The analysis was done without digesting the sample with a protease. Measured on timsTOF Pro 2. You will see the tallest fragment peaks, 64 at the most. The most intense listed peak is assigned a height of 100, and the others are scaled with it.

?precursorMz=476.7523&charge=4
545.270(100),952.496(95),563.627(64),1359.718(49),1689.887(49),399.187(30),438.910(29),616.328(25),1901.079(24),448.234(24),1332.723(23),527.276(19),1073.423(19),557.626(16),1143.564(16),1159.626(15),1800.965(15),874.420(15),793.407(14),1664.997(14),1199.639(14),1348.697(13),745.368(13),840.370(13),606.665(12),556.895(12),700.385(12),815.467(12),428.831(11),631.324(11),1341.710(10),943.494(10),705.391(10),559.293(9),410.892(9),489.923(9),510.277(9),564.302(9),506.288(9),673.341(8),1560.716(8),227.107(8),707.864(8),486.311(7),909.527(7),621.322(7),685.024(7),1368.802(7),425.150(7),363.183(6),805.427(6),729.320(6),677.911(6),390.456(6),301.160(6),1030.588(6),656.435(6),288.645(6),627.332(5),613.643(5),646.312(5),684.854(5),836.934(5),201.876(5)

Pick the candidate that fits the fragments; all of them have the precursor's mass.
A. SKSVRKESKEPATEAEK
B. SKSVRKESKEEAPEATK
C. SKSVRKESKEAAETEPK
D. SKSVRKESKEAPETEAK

B

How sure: high
Identified fragments:
399.187 internal-PEAT
448.234 y4
527.276 y5-H2O
545.270 y10++
563.627 y15+++
616.328 y6
745.368 y7
793.407 b14++
815.467 b7
874.420 y8
952.496 precursor++
1030.588 b9
1159.626 b10
1341.710 b12-H2O
1359.718 b12